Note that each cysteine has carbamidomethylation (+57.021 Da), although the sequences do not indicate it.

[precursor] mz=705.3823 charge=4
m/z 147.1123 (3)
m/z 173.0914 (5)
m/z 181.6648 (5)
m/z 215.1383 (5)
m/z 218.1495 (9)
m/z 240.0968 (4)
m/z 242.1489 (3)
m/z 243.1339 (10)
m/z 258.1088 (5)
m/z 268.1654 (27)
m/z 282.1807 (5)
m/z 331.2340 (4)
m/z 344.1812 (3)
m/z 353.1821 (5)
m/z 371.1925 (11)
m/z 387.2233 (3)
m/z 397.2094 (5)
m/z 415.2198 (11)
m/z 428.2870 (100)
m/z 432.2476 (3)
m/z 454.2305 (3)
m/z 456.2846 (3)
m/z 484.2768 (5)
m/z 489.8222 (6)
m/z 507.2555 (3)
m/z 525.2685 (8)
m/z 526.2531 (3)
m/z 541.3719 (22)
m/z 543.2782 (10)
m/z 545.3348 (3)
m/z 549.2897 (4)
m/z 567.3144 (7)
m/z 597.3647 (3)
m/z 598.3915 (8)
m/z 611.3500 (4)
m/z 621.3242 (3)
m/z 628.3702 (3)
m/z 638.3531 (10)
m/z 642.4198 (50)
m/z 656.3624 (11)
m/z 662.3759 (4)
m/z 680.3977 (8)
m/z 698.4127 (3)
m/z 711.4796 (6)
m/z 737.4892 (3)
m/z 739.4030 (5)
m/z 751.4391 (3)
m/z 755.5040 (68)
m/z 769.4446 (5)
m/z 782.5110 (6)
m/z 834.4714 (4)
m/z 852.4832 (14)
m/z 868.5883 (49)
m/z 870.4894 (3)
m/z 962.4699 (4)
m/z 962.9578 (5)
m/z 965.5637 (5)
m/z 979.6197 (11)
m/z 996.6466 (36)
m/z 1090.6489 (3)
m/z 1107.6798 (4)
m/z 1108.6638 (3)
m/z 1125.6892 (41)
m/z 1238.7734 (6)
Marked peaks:
y1: 147.1123
y2: 218.1495
y3: 331.2340
y5: 541.3719
y6: 598.3915
y7: 711.4796
y8: 782.5110
y25+++: 834.4714
b19++: 962.4699
Putative IDs:
* YPGGEIDLQIVHATEGADGIALGPLLAK (prob. 0.90)
Mods: none | Formula: C127H204N32O40 | Share of listed intensity explained: 9% | Protein match: Citrate synthase 1 (gltA2, P9WPD5) | Position in protein: 12-39 | Neutral mass: 2817.500 Da
Probably co-isolated: ATIEQLLTIPLAK/2 at m/z 705.93, with b2 173.0914, b4 415.2198, y4 428.2870, b5 543.2782, y6 642.4198, b6 656.3624, y7 755.5040, b7 769.4446, y8 868.5883, b8 870.4894, y9 996.6466, y10 1125.6892, y11 1238.7734

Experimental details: Source species: Mycobacterium tuberculosis H37Rv. The proteins underwent trypsin digestion. Measured on Orbitrap Eclipse.